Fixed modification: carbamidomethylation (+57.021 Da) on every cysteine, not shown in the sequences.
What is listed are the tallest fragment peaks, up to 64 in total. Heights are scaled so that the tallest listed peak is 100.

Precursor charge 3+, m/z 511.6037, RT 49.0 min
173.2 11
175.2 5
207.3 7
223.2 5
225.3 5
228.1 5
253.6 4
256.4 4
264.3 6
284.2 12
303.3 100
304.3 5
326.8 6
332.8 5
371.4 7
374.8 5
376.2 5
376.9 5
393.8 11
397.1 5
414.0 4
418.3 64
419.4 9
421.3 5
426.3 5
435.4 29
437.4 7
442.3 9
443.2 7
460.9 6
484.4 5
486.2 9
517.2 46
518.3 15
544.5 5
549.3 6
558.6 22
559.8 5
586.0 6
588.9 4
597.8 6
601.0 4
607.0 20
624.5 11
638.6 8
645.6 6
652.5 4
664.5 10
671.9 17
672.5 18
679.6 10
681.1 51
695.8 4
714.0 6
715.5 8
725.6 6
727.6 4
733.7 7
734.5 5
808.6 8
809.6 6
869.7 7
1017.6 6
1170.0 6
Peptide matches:
#1 ATIRPWGSFVDQR | 99%
PTMs: none
Monoisotopic mass: 1531.7896 Da
Backbone bonds with an ion: 10 of 12
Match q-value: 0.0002
Source protein: Prenylated Rab acceptor protein 1 (RABAC1, Q52NJ0)
Taxon: Sus scrofa
Observed mass: 1531.789 Da
Residues whose order the peaks leave open: A1-T2, P5-W6
What each peak is:
175.2	y_1 +R
303.3	y_2 +Q
418.3	y_3 +D
517.2	y_4 +V
664.5	y_5 +F
376.2	y_6++ +S
808.6	y_7 +G
624.5	y_10++ +RPW
681.1	y_11++ +I
173.2	b_2 +AT
442.3	b_4 +IR
725.6	b_6 +PW
869.7	b_8 +GS
435.4	b_8++
558.6	b_10++ +FV
607.0	b_11-H2O++
419.4	y_3 M+1
518.3	y_4 M+1
809.6	y_7 M+1

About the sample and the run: Organism: Sus scrofa domesticus. Sample conditions: strain: Pietrain; material: epididymal spermatozoa; health: mature fertile; fraction: gel band 15; extract: SDS extraction, SDS-PAGE in-gel tryptic digest. Digestion enzyme: trypsin. The mass spectrometer used was LTQ Orbitrap Velos, with CID as the fragmentation method. The fragment scans are low resolution (about ±0.5 m/z).